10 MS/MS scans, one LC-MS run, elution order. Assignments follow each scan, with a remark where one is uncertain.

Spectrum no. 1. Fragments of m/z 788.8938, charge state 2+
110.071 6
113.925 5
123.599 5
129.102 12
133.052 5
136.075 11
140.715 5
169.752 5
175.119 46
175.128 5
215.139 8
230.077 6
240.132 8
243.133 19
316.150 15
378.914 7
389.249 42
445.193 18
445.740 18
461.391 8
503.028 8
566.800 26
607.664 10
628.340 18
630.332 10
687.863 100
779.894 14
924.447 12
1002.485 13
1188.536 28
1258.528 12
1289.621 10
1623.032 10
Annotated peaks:
ion	m/z
y1	175.12
y3	389.25
y7++	445.74
y9++	566.80
y11++	687.86
b3	316.15
b4	445.19
b10	1188.54
y8-NH3	1002.49
prec-H2O++	779.89
internal TL	215.14
internal LE	243.13
Best hit: SDLEIETERDTLR 0.99
Theoretical neutral mass: 1575.7740 Da; Neutral mass: 1575.773 Da

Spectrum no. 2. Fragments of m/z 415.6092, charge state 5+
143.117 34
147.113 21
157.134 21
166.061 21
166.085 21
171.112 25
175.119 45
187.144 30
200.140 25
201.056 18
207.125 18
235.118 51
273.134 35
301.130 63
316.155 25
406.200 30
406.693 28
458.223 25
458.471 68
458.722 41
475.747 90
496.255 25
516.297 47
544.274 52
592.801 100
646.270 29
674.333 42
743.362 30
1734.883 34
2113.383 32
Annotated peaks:
ion	m/z
y1	175.12
y4	516.30
y7++	475.75
y8++	544.27
y9++	592.80
y10++	674.33
a2	200.14
Best hit: NIQPHHYPHYDRPFPR 0.90
Theoretical neutral mass: 2073.0082 Da; Neutral mass: 2073.010 Da

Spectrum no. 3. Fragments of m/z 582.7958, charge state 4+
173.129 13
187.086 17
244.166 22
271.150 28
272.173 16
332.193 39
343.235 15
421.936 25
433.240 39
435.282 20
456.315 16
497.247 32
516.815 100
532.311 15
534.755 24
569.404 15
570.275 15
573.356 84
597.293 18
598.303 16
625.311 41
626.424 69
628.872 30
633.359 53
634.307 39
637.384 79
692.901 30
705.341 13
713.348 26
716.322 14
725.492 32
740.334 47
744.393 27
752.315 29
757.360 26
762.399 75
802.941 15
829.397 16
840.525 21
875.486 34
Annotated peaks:
ion	m/z
y3	332.19
y4	433.24
y5	532.31
y6	633.36
y7	762.40
y8	875.49
b2	271.15
b4	497.25
b5	625.31
b6	740.33
b9++	534.76
b11++	634.31
y7-H2O	744.39
Best hit: RNPEQDKEAQAWIETVTGQK 0.99
Theoretical neutral mass: 2327.1506 Da; Neutral mass: 2327.154 Da

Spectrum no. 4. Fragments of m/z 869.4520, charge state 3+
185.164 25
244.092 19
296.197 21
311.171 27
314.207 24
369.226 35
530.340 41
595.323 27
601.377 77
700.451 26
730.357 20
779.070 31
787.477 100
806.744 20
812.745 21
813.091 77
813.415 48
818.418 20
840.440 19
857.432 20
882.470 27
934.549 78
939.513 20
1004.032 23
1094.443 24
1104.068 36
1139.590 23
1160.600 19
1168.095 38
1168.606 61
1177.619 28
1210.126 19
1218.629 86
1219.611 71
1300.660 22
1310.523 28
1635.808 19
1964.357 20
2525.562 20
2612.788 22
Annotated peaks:
ion	m/z
y4	530.34
y5	601.38
y6	700.45
y7	787.48
y8	934.55
y10	1177.62
y14	1635.81
y14++	818.42
y15++	882.47
y19++	1104.07
y20++	1139.59
y21++	1168.10
y21+++	779.07
y22++	1218.63
y22+++	812.75
b13	1300.66
y10-NH3	1160.60
y22-NH3++	1210.13
b4-H2O	311.17
internal DQ	244.09
y21++ M+1	1168.61
Best hit: AVTGASDQLKSELENEFSVALNRK 0.99
Theoretical neutral mass: 2605.3348 Da; Neutral mass: 2605.334 Da

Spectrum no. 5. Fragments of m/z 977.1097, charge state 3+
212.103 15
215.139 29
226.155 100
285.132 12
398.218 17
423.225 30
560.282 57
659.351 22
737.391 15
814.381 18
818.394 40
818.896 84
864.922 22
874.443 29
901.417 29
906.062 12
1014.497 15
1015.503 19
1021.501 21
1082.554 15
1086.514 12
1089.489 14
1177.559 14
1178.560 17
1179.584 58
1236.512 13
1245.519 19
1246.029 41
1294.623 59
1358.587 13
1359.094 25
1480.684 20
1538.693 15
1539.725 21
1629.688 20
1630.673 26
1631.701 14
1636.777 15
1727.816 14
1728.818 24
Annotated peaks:
ion	m/z
y3	423.23
y4	560.28
y5	659.35
y7	874.44
y8	1021.50
y10	1179.58
y12	1480.68
y13	1629.69
y21++	1245.52
b2	215.14
y21-H2O++	1236.51
y21++ M+1	1246.03
Best hit: TIPKPATNQC[+45.9877]SLC[+45.9877]WDGTFSQVHFEK 0.90
Theoretical neutral mass: 2928.3067 Da; Neutral mass: 2928.307 Da

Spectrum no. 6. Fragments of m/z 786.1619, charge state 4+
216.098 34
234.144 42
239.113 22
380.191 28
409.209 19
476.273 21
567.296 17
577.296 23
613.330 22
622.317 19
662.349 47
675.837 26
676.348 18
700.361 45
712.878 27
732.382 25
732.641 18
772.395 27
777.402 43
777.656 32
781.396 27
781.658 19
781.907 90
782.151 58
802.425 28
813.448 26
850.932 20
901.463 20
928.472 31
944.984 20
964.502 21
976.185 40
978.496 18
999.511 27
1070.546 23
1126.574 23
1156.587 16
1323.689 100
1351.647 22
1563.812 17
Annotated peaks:
ion	m/z
y2	234.14
y4	476.27
y5	613.33
y6	700.36
y7	813.45
y8	928.47
y9	999.51
y10	1070.55
y13	1323.69
y13++	662.35
y14++	712.88
y15++	781.40
y18++	944.98
y21++	1126.57
y27+++	976.19
b2	216.10
y15-H2O++	772.40
b4-NH3	409.21
b6-H2O	622.32
b7-H2O++	380.19
b12-NH3	1351.65
b12-H2O++	675.84
b13-H2O++	732.38
b14-NH3	1563.81
b15-NH3++	850.93
b16-NH3++	901.46
b18-NH3++	978.50
b22-NH3++	1156.59
prec-H2O++++	781.66
prec-NH3++++	781.91
internal HT	239.11
prec-NH3++++ M+1	782.15
Best hit: QSPLVDHLSLYDIVHTPGVAADLSHIESK 0.99
Theoretical neutral mass: 3140.6142 Da; Neutral mass: 3140.618 Da

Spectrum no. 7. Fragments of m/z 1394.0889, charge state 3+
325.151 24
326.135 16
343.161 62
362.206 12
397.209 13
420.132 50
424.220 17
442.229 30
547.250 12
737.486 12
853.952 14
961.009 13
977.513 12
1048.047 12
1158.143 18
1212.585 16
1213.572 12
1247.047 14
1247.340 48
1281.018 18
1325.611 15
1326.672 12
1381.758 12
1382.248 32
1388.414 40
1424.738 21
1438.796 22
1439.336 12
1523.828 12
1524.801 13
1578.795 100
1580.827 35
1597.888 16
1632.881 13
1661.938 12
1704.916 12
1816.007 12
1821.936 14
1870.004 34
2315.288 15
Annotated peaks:
ion	m/z
y3	362.21
y11	1212.59
y13	1424.74
y15	1578.80
y16++	853.95
y22	2315.29
y22++	1158.14
y26++	1381.76
y36++	1870.00
b3	343.16
b4	442.23
b3-H2O	325.15
b3-NH3	326.14
b4-H2O	424.22
prec-NH3+++	1388.41
internal PSFSGA	547.25
y26++ M+1	1382.25
Best hit: QVDVPSFSGAFGILPNHVPTLAILKPGVITVYETEGASQK 0.60
Neutral mass: 4179.245 Da

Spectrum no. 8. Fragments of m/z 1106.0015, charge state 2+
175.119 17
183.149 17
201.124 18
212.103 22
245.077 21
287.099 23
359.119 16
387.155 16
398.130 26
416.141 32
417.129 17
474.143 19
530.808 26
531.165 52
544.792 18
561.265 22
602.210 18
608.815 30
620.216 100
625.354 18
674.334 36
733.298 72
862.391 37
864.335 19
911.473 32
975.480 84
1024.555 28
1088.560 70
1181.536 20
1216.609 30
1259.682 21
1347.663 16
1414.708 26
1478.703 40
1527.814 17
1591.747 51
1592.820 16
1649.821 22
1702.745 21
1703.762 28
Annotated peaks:
ion	m/z
y7	620.22
y8	733.30
y9	864.34
b5	561.27
b8	862.39
b9	975.48
b10	1088.56
b10++	544.79
b11	1216.61
b11++	608.82
b12	1347.66
b12++	674.33
b13	1478.70
y7-H2O	602.21
b13-CH4SO	1414.71
internal DE	245.08
internal GGGD	287.10
internal GGDE	359.12
Best hit: KGM[+15.9949]IDTEALIQMMIGGGDEDA 0.90
Theoretical neutral mass: 2209.9905 Da; Neutral mass: 2209.988 Da

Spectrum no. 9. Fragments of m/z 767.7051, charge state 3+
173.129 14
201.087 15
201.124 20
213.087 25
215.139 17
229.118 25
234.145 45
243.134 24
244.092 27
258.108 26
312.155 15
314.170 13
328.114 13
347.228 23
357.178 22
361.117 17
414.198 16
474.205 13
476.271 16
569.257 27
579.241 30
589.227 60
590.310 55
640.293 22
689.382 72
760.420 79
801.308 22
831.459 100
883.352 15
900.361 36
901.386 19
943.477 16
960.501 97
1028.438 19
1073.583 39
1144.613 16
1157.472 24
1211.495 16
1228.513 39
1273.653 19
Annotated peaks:
ion	m/z
y2	234.15
y3	347.23
y4	476.27
y5	590.31
y6	689.38
y7	760.42
y8	831.46
y9	960.50
y10	1073.58
y11	1144.61
y12	1273.65
b2	229.12
b4	474.21
b5	589.23
b7	801.31
b9	1028.44
b10	1157.47
b11	1228.51
y9-NH3	943.48
b8-NH3	883.35
b11-NH3	1211.50
a2	201.12
internal EA	201.09
internal DP	213.09
internal IE-CO	215.14
internal IE	243.13
internal NE	244.09
internal QE	258.11
internal PDV	312.16
internal EAI	314.17
internal DPD	328.11
internal VQE	357.18
internal DMN	361.12
internal AVNE	414.20
internal PDVQE	569.26
internal PDVQEA	640.29
Best hit: LDMNDPDVQEAIEAAVNELSK 0.99
Theoretical neutral mass: 2300.0842 Da; Neutral mass: 2300.093 Da

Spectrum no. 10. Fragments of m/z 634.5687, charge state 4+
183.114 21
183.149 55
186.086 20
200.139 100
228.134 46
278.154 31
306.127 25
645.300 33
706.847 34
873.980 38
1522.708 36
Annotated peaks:
ion	m/z
y2	278.15
y12++	706.85
b2	228.13
a2	200.14
internal AN	186.09
Best hit: NIANPIAMLNASVDM[+15.9949]LEHLGHMK 0.45 or NIANPIAM[+15.9949]LNASVDMLEHLGHMK 0.10 or NIANPIAMLNASVDMLEHLGHM[+15.9949]K 0.05
Neutral mass: 2534.246 Da

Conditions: The sample originates from Diaphorina citri. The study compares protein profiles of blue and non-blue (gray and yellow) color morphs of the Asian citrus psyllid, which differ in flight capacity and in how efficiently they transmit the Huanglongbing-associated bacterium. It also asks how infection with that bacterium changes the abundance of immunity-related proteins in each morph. Cleaved with trypsin. Recorded on Q Exactive.